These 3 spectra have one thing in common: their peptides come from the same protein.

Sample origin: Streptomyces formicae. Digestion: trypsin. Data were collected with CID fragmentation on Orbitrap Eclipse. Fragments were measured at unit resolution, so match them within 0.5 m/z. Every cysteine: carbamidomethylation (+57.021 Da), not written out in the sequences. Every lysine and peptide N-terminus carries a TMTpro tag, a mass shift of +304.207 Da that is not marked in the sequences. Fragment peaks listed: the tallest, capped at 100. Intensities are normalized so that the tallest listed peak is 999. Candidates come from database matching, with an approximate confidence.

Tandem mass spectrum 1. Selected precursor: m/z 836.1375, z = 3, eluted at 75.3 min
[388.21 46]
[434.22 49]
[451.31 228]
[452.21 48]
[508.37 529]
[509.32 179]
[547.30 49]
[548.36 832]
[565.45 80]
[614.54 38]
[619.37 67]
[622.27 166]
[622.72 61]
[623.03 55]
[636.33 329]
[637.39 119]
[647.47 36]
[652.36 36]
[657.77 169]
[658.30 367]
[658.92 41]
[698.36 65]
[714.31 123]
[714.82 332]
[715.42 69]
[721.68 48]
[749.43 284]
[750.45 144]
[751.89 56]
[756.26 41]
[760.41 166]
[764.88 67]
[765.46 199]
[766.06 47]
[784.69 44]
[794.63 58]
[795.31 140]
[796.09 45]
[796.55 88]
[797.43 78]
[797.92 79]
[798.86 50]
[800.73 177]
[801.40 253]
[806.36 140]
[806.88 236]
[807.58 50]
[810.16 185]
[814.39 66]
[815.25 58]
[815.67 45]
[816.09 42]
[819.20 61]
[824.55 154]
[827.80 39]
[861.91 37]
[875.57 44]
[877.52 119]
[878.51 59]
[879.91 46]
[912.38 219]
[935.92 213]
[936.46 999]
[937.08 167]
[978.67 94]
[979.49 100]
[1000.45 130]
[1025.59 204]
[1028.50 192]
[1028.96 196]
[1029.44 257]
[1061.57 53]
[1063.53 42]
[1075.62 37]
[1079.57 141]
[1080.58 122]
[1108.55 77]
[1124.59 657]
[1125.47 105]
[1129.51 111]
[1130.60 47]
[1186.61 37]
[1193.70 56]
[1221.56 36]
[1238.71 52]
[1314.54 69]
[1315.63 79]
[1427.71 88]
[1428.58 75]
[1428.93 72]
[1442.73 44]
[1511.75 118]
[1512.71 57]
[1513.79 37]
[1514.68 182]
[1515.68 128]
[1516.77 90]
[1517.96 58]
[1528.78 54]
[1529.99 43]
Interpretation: SSTAYTLTGGAITTQLQGK
Conf.: 99%
Alternatives: none close
What each peak is: b16++ 936.46 | y2 508.37 | b11++ 658.30 | b12++ 714.82 | y3 636.33 | y4 749.43 | y1 451.31 | b18++ 1028.96 | b7 1028.50 | y2 13C 509.32 | b10++ 622.27 | y4 13C 750.45 | y7 1079.57 | b14-H2O++ 806.36 | b17++ or a7 1000.45 | y7 13C 1080.58 | y3 13C 637.39 | y5 877.52 | b8 1129.51 | y6 978.67 | b12 1427.71 | b8++ 565.45 | b12 13C 1428.58 | y3-NH3 619.37 | b13++ 764.88 | b5 814.39 | y5 13C 878.51 | b13 1528.78 | y7-H2O 1061.57 | y1-NH3 434.22 | y1 13C 452.21 | b8 13C 1130.60 | b9 1186.61

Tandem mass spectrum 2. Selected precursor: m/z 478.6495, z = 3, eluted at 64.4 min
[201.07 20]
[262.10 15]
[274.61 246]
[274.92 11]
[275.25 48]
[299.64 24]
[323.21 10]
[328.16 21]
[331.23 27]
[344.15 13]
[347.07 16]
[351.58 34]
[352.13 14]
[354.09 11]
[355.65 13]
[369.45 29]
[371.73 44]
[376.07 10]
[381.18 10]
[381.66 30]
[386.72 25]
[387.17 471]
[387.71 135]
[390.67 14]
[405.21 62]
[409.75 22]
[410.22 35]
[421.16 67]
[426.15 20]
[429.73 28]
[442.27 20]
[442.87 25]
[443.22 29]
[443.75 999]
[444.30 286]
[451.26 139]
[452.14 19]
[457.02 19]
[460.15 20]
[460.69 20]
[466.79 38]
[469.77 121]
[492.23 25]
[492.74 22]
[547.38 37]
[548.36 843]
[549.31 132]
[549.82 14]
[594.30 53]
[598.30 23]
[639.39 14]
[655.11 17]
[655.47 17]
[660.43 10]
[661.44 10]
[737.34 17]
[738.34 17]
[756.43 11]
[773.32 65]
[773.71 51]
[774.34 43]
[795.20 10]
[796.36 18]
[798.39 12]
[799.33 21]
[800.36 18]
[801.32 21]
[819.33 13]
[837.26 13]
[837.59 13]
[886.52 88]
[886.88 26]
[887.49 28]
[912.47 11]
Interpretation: VVAQALPK
Conf.: 98%
Alternatives: none close
What each peak is: b6++ 443.75 | y2 548.36 | b5++ 387.17 | y2++ 274.61 | y1 451.26 | y2 13C 549.31 | b6 886.52 | y3++ 331.23 | b7++ 492.23 | y1 13C 452.14

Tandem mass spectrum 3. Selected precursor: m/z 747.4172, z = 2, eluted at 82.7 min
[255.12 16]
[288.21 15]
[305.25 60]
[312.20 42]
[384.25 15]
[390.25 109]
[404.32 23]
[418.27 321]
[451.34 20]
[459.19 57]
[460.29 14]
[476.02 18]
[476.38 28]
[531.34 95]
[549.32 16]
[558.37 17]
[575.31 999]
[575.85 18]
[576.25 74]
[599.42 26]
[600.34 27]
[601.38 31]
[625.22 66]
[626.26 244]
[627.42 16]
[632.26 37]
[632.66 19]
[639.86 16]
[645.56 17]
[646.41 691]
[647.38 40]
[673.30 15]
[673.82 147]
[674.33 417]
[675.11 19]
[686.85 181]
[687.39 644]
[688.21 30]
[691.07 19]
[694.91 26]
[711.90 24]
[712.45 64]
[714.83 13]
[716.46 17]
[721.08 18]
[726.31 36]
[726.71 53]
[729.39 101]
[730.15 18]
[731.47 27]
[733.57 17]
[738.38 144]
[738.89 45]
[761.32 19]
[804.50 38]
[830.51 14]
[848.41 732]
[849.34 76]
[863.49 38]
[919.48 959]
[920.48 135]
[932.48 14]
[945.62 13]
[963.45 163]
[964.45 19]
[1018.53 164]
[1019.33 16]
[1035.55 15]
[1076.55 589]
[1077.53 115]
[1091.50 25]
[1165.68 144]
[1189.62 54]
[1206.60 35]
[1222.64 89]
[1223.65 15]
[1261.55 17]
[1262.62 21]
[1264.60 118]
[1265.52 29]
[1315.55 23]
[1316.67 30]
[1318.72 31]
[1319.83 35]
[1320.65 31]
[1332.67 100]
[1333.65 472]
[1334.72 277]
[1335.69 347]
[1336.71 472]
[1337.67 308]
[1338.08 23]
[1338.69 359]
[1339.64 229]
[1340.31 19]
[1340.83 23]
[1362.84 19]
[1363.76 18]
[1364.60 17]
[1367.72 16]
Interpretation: ILDSADVFGPR
Conf.: 99%
Alternatives: none close
What each peak is: y5 575.31 | b6 919.48 | y8 848.41 | b3 646.41 | y10 1076.55 | b1 418.27 | b7 1018.53 | y9 963.45 | b8 1165.68 | parent-H2O++ 738.38 | b6 13C 920.48 | y10 13C 1077.53 | a1 390.25 | b2 531.34 | b9 1222.64 | y8 13C 849.34 | y4-NH3 459.19 | y3-NH3 312.20 | b3 13C 647.38 | b5 804.50 | b10 1319.83 | b10 13C 1320.65 | y4 476.38 | y9 13C 964.45 | b7 13C 1019.33 | b9 13C 1223.65 | y4-NH3 13C 460.29

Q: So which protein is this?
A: Radical SAM protein (KY5_7297, A0A291QLJ1).

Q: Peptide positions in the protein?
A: SSTAYTLTGGAITTQLQGK (220-238), VVAQALPK (263-270), ILDSADVFGPR (316-326).

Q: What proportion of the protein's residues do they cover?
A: covered=38; length=452 residues; coverage=8%